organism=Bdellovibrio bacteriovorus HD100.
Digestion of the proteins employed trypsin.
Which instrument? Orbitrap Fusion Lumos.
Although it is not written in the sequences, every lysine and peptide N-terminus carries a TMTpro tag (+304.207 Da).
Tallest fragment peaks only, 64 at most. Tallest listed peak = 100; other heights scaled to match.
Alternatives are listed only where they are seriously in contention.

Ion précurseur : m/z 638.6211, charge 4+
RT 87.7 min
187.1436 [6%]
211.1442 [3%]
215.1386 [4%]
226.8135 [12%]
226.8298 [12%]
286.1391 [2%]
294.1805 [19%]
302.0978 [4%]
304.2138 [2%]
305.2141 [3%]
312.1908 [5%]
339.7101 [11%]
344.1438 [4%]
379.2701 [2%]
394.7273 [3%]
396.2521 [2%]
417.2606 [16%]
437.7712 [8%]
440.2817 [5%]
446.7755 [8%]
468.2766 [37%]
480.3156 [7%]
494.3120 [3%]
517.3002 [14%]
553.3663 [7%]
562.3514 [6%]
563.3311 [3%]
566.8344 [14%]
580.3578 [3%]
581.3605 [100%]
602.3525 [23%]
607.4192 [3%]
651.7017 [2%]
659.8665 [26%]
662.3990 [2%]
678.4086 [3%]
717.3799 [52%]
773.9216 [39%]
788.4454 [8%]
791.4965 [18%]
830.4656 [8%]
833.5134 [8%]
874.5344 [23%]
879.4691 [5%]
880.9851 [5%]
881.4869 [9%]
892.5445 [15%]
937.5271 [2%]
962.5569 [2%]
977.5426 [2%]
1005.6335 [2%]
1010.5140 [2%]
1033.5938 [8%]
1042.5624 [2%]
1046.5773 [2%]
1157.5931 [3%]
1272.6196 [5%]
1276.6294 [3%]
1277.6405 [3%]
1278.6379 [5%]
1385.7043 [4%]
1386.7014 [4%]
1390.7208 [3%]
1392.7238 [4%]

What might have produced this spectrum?
YIPLTILDDAVAEPEKR 0.99

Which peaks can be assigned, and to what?
607.4192 [y2 +KR], 304.2138 [y2(2+)], 833.5134 [y4 +PE], 417.2606 [y4(2+)], 962.5569 [y5 +E], 1033.5938 [y6 +A], 517.3002 [y6(2+)], 566.8344 [y7(2+) +V], 602.3525 [y8(2+) +A], 659.8665 [y9(2+) +D], 717.3799 [y10(2+) +D], 773.9216 [y11(2+) +L], 830.4656 [y12(2+) +I], 880.9851 [y13(2+) +T], 937.5271 [y14(2+) +L], 468.2766 [b1 +Y], 581.3605 [b2 +I], 678.4086 [b3 +P], 791.4965 [b4 +L], 892.5445 [b5 +T], 1005.6335 [b6 +I], 977.5426 [y15-NH3(2+)], 874.5344 [b5-H2O], 440.2817 [a1], 553.3663 [a2], 187.1436 [LT-CO internal], 211.1442 [IP internal], 215.1386 [LT internal], 286.1391 [DAV internal], 294.1805 [PLT-H2O internal], 302.0978 [DDA internal], 312.1908 [PLT internal], 344.1438 [LDD internal], 562.3514 [EK internal], 788.4454 [EPEK internal], 305.2141 [tag ion], 881.4869 [y13(2+) M+1]